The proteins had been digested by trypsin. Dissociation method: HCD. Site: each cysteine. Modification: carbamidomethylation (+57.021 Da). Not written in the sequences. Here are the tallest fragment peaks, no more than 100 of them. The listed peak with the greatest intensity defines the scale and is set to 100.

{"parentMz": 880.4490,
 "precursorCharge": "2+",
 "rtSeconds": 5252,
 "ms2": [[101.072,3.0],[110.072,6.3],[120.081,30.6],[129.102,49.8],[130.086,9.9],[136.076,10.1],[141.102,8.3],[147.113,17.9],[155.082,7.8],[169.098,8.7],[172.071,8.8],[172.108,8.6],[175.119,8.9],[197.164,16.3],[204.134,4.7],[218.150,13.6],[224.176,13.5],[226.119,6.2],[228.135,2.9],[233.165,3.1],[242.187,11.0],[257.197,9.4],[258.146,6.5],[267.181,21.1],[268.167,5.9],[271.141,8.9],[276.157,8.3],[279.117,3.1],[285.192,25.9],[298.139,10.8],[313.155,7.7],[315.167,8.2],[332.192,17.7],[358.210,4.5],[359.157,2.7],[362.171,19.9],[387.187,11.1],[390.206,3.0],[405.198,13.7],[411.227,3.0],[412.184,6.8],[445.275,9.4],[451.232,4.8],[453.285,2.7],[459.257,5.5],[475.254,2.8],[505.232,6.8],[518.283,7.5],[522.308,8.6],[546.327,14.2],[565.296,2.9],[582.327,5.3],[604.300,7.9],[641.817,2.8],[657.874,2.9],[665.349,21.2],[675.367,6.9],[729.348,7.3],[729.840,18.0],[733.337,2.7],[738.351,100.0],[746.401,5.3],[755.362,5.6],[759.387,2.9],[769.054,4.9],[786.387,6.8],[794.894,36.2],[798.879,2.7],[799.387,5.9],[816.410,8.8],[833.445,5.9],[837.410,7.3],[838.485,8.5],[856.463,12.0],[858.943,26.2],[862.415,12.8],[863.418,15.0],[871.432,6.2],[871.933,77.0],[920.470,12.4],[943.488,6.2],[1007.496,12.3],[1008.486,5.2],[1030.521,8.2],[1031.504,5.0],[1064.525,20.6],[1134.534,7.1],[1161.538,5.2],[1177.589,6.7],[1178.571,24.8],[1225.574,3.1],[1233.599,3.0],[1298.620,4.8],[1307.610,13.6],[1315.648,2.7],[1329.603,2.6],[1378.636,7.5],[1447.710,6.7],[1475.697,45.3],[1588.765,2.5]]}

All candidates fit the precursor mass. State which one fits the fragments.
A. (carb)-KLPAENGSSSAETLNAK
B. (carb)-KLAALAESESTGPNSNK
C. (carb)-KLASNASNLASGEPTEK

Choose A, (carb)-KLPAENGSSSAETLNAK. Matched b and y ions: 22 for A, 7 for B and 8 for C.

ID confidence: confident
Interpreted peaks:
738.35 → y15++
871.93 → p-NH3++
129.10 → y1-H2O
1475.70 → y15
794.89 → y16++
285.19 → b2
1178.57 → y12
267.18 → b2-H2O
1064.53 → y11
729.84 → y15-NH3++
147.11 → y1
332.19 → y3
546.33 → y5
218.15 → y2
1307.61 → y13
920.47 → y9
1007.50 → y10
298.14 → PAE internal
130.09 → y1-NH3
445.28 → y4
257.20 → a2
816.41 → y8-NH3
172.07 → NG internal
169.10 → PA internal
172.11 → b1
141.10 → PA-CO internal
315.17 → y3-NH3
1378.64 → y14
729.35 → y15-H2O++
675.37 → y6
412.18 → PAEN internal
786.39 → y16-NH3++
871.43 → p-H2O++
268.17 → b2-NH3
833.45 → y8
582.33 → b5
746.40 → y7
1161.54 → y12-NH3
565.30 → b5-NH3
228.14 → LN internal
453.29 → b4
798.88 → b16-NH3++
1588.77 → y16